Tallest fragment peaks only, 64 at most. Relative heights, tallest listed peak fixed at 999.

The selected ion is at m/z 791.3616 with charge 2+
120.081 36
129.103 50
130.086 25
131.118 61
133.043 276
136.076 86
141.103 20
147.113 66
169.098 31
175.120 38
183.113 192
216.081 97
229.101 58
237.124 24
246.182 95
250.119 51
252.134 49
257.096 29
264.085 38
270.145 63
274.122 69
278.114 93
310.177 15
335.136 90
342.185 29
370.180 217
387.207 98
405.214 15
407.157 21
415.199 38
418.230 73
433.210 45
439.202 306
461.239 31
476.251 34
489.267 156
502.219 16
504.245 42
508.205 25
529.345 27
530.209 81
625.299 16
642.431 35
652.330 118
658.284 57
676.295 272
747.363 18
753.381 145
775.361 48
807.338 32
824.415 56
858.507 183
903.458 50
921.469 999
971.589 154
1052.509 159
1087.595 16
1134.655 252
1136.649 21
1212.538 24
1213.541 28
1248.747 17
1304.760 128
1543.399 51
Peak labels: 147.113: y_1 +K, 246.182: y_2 +V, 418.230: y_4 +GD, 489.267: y_5 +A, 652.330: y_6 +Y, 753.381: y_7 +T, 824.415: y_8 +A, 921.469: y_9 +P, 461.239: y_9^2+, 1052.509: y_10 +M, 1212.538: y_11 +C(cam), 257.096: b_2 +C(pyrocam)I, 370.180: b_3 +L, 530.209: b_4 +C(cam), 129.103: y_1-H2O, 130.086: y_1-NH3, 903.458: y_9-H2O, 229.101: a_2, 342.185: a_3, 502.219: a_4, 141.103: internal PA-CO, 169.098: internal PA, 252.134: internal PAT-H2O, 270.145: internal PAT, 274.122: internal LC(cam), 387.207: internal ILC(cam), 407.157: internal YAGD, 433.210: internal PATY, 504.245: internal PATYA, 133.043: Imm-C(cam), 136.076: Imm-Y, 1213.541: y_11 13C
Possible sequences:
  C(pyrocam)ILC(cam)MPATYAGDVK - more likely than not, 75%
Precursor neutral mass: 1580.709 Da

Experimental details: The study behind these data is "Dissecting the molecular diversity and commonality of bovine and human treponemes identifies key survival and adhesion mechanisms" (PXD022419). The sample: organism: Treponema phagedenis; material: cell pellet. The sample was digested using trypsin. What were the spectra measured on? Q Exactive.